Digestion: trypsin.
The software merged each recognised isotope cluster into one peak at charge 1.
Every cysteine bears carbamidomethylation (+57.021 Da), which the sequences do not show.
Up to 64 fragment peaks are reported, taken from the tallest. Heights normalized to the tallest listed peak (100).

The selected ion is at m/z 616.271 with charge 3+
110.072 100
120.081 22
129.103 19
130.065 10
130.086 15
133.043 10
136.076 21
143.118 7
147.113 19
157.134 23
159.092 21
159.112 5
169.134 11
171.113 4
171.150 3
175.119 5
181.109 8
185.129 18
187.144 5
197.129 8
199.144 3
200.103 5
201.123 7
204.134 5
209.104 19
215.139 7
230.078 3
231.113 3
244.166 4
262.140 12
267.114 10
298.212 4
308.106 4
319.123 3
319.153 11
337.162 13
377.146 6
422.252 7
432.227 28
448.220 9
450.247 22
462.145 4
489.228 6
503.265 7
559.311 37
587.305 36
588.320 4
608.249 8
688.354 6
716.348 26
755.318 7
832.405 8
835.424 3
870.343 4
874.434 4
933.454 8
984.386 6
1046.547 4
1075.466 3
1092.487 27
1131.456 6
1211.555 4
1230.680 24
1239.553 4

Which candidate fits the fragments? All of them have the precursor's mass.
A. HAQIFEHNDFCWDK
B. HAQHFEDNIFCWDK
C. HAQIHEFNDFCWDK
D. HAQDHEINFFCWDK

Pick C, HAQIHEFNDFCWDK.

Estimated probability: 99%
Peak assignments: 110.07 H immonium, 120.08 F immonium, 129.10 y1-H2O, 130.09 y1-NH3, 133.04 C(cam) immonium, 147.11 y1, 159.09 W immonium, 181.11 a2, 200.10 int. AQ, 209.10 b2, 230.08 int. ND, 262.14 y2, 308.11 int. FC, 319.15 b3-H2O, 337.16 b3, 377.15 int. FND, 422.25 a4, 448.22 y3, 450.25 b4, 462.15 int. CWD, 489.23 b8++, 559.31 a5, 587.31 b5, 608.25 y4, 688.35 a6, 716.35 b6, 755.32 y5, 870.34 y6, 984.39 y7, 1075.47 b9-NH3, 1092.49 b9, 1131.46 y8, 1211.56 a10, 1239.55 b10